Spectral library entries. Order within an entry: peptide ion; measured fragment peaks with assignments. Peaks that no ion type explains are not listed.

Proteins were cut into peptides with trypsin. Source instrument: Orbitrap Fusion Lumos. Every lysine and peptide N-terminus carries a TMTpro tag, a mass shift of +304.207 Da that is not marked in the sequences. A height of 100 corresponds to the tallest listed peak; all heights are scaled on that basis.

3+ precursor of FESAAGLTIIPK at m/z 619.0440
mz=120.081, rel_int=7, id=immonium F
mz=215.139, rel_int=5, id=int LT
mz=274.689, rel_int=18, id=y2^2
mz=305.214, rel_int=7, id=whole tag
mz=451.318, rel_int=43, id=y1
mz=452.282, rel_int=5, id=b1
mz=548.372, rel_int=100, id=y2
mz=581.321, rel_int=4, id=b2
mz=650.346, rel_int=5, id=b3-H2O
mz=661.454, rel_int=13, id=y3
mz=668.356, rel_int=6, id=b3
mz=721.385, rel_int=7, id=b4-H2O
mz=739.393, rel_int=21, id=b4
mz=810.429, rel_int=19, id=b5
mz=867.451, rel_int=46, id=b6
mz=980.537, rel_int=5, id=b7
mz=981.542, rel_int=6, id=b7 iso1
mz=1063.575, rel_int=15, id=b8-H2O
Certainty: very high, 99%

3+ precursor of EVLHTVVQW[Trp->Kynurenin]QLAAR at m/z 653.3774
mz=110.071, rel_int=43, id=immonium H
mz=239.113, rel_int=7, id=int HT
mz=317.193, rel_int=6, id=y3
mz=392.237, rel_int=41, id=b4^2
mz=433.756, rel_int=64, id=b5-H2O^2
mz=442.761, rel_int=51, id=b5^2
mz=483.291, rel_int=14, id=b6-H2O^2
mz=505.332, rel_int=8, id=a2
mz=533.325, rel_int=57, id=b2
mz=541.829, rel_int=9, id=b7^2
mz=558.334, rel_int=7, id=y5
mz=618.416, rel_int=7, id=a3
mz=646.408, rel_int=100, id=b3
mz=647.853, rel_int=10, id=y11-H2O^2
mz=731.383, rel_int=11, id=y6-NH3
mz=748.409, rel_int=27, id=y6
mz=783.464, rel_int=6, id=b4
mz=876.466, rel_int=34, id=y7
mz=975.536, rel_int=48, id=y8
mz=1074.597, rel_int=22, id=y9
mz=1175.654, rel_int=27, id=y10
mz=1312.709, rel_int=7, id=y11
Certainty: high, 90%

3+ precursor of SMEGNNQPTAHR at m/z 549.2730
mz=175.119, rel_int=15, id=y1
mz=291.162, rel_int=11, id=y5^2
mz=312.179, rel_int=16, id=y2
mz=346.679, rel_int=8, id=y6-NH3^2
mz=383.217, rel_int=8, id=y3
mz=392.246, rel_int=32, id=b1
mz=484.263, rel_int=26, id=y4
mz=495.293, rel_int=11, id=a2
mz=505.278, rel_int=9, id=b2-H2O
mz=523.288, rel_int=40, id=b2
mz=581.316, rel_int=100, id=y5
mz=652.329, rel_int=29, id=b3
mz=692.348, rel_int=11, id=y6-NH3
mz=709.353, rel_int=23, id=b4
mz=823.401, rel_int=19, id=b5
Certainty: very high, 99%